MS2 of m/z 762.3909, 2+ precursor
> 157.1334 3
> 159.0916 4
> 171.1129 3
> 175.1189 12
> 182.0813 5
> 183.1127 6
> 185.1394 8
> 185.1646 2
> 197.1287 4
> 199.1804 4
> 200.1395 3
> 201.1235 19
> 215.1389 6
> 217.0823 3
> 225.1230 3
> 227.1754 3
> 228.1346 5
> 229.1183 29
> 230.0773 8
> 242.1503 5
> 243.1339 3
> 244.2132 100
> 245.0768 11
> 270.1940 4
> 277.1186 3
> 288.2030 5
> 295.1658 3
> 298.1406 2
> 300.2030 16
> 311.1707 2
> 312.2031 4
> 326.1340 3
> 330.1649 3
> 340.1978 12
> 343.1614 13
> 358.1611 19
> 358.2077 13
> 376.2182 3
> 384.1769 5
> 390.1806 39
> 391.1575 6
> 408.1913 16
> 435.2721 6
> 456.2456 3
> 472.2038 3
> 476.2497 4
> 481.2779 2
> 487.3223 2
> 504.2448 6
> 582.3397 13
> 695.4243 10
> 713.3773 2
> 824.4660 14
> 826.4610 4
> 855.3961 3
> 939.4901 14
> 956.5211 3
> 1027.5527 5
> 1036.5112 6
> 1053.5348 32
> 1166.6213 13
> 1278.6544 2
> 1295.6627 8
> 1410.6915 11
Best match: IDELNDEIFFLR (confident)
PTMs: none; Molecular formula: C70H106N16O22; Error: +0.3 ppm; Share of listed intensity explained: 40%; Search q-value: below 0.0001; Protein match: Ras GTPase-activating protein, putative (EHI_139970, C4M955); Taxon: Entamoeba histolytica; Order not shown by the fragments: none
Fragment annotation: y1 at 175.1189; y2 at 288.2030; y3 at 435.2721; y4 at 582.3397; y5 at 695.4243; y6 at 824.4660; y7 at 939.4901; y8 at 1053.5348; y9 at 1166.6213; y10 at 1295.6627; y11 at 1410.6915; b2 at 229.1183; b3 at 358.1611; y2-H2O at 270.1940; y8-NH3 at 1036.5112; a2 at 201.1235; a3 at 330.1649; int. LND at 343.1614; int. DELN at 472.2038

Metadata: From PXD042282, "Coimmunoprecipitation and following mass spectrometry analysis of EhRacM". The biological source of the sample is Entamoeba histolytica HM-1:IMSS. Conditions of this sample: strain: HM-1:IMSS; material: trophozoites; genotype: empty vector (pEhEx-HA mock); treatment: DSP crosslinking; medium: BIS medium; extract: anti-HA co-immunoprecipitation eluate. Protease for the digest: trypsin. The instrument used was Orbitrap Fusion Lumos.